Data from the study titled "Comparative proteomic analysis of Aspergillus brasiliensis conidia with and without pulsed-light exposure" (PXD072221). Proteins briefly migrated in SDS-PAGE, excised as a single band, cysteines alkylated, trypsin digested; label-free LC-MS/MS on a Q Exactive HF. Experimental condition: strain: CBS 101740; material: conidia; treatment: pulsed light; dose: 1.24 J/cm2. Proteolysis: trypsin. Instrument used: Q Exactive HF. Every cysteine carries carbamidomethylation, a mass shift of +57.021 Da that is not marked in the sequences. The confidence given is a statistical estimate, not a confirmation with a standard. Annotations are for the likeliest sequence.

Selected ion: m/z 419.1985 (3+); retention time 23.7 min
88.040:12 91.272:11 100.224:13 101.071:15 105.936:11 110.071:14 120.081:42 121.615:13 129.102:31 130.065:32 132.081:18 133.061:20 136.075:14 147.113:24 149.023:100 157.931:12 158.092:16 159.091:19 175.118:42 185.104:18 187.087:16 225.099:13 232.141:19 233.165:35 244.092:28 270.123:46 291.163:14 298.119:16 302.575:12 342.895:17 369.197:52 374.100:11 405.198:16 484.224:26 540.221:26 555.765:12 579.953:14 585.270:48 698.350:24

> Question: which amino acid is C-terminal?
Arginine, written R.

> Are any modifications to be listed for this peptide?
No reportable modification.

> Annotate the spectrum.
369.197  y3
585.270  y5
175.118  y1
484.224  y4
540.221  b4-H2O
698.350  y6
232.141  y2
159.091  Imm-W
185.104  y3 2+
298.119  b2-NH3
405.198  y7-NH3 2+
158.092  y1-NH3
101.071  a1
110.071  Imm-H
88.040  Imm-D

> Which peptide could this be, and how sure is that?
QWDQLTDHGR - 99%